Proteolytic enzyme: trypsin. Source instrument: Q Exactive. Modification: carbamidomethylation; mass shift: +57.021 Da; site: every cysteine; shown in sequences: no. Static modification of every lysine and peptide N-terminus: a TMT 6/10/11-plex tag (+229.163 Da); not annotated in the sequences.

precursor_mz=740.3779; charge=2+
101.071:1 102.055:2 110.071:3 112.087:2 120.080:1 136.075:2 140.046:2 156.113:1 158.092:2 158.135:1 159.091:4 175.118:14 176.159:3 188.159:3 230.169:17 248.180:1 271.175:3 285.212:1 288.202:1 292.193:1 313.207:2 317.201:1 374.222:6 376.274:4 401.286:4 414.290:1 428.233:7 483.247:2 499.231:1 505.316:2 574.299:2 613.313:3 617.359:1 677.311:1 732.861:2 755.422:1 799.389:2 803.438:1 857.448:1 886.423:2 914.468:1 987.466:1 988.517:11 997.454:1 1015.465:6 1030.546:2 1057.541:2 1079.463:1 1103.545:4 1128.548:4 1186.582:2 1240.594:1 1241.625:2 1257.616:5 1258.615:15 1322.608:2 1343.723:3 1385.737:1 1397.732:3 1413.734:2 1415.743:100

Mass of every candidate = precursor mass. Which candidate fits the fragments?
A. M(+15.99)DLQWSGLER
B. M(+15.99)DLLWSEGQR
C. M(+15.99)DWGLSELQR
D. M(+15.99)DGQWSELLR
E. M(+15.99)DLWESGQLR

M(+15.99)DGQWSELLR, option D. Count of matched b and y ions: 3 for A, 3 for B, 3 for C, 9 for D and 4 for E.

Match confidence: 99%
What each peak is: 101.071 imm. Q, 102.055 imm. E, 112.087 imm. R-NH3, 158.092 y1-NH3, 159.091 imm. W, 175.118 y1, 230.169 tag ion, 271.175 y2-NH3, 288.202 y2, 401.286 y3, 428.233 b2-CH4SO, 613.313 b4-CH4SO, 617.359 y5, 677.311 b4, 799.389 b5-CH4SO, 803.438 y6, 886.423 b6-CH4SO, 914.468 y7-NH3, 988.517 y8, 1015.465 b7-CH4SO, 1079.463 b7, 1103.545 y9, 1128.548 b8-CH4SO, 1241.625 b9-CH4SO